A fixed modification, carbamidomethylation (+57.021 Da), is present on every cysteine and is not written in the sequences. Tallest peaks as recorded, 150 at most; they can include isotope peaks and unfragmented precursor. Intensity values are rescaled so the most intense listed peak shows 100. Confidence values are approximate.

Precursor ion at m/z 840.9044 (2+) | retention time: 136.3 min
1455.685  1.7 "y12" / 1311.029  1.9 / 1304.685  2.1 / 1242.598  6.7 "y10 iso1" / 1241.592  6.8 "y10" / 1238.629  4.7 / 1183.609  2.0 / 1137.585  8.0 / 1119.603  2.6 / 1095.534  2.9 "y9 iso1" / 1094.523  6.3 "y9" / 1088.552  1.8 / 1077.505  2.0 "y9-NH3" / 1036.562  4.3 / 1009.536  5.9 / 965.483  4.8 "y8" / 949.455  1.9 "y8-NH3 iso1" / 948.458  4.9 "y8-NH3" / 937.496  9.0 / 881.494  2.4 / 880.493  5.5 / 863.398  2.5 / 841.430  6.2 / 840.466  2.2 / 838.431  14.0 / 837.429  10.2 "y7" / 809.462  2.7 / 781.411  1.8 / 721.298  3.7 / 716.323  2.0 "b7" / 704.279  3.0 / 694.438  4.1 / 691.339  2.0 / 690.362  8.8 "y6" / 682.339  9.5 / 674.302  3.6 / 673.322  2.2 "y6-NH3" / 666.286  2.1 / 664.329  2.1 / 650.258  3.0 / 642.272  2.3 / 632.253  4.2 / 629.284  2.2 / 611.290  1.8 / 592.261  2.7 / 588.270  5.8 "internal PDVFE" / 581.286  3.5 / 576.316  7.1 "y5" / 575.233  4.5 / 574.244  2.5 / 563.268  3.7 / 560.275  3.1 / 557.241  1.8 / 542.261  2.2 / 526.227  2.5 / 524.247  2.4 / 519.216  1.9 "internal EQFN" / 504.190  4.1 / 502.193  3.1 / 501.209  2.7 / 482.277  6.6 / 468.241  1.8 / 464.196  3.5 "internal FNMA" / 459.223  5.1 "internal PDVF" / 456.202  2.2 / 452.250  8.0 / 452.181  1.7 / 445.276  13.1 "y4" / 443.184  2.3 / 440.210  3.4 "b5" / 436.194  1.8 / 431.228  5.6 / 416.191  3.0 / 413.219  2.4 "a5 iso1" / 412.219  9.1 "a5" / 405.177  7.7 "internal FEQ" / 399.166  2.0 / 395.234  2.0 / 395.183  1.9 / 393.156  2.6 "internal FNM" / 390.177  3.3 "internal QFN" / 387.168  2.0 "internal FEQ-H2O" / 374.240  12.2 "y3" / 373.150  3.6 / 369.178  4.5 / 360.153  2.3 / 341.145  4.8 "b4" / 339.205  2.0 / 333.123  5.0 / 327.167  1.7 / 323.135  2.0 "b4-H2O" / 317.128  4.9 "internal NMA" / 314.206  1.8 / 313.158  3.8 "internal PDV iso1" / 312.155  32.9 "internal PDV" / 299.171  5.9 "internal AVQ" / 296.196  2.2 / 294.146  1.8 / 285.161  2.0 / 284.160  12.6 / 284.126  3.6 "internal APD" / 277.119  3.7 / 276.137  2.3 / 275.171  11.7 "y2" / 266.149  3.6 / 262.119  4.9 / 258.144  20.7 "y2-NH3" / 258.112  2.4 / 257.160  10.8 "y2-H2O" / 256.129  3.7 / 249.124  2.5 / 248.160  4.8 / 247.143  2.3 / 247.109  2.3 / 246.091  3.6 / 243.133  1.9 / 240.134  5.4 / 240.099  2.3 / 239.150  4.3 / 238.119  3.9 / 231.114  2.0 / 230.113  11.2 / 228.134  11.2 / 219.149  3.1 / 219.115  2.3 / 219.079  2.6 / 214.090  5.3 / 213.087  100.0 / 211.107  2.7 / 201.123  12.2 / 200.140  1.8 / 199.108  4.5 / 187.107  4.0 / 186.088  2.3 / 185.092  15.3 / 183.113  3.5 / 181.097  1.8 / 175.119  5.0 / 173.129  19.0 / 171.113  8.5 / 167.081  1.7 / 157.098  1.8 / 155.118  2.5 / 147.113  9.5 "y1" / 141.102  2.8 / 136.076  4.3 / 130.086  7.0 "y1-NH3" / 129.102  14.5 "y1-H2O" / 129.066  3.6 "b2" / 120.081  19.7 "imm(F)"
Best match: GAPDVFEQFNMAVQK, probability 0.99
Modifications: none | Formula: C75H113N19O23S | Calculated mass: 1679.7977 Da | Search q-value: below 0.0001 | From protein: Leucine-responsive regulatory protein (lrp, B4EV89) | Protein positions: 85-99 | Taxon: Proteus mirabilis
Another precursor seems to contribute: SLLNAM(+15.99)VVGVTEGFTK/2 at m/z 841.44, with b2 201.123, y2 248.160, b3 314.206, y4 452.250, y6 682.339, y7 781.411, y8 838.431, y9 937.496, y10 1036.562, y11 1183.609

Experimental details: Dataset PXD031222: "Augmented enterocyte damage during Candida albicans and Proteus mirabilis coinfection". The study's record names Candida albicans and Proteus mirabilis HI4320. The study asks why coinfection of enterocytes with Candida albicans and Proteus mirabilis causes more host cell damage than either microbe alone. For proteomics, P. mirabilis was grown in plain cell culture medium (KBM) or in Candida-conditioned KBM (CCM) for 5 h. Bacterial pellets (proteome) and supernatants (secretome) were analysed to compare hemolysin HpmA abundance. Conditions of this sample: strain: HI4320; medium: KBM cell culture medium; treatment: none (unconditioned medium); time: 5 h. Cleaved with trypsin. The experiment used Q Exactive HF as its mass spectrometer.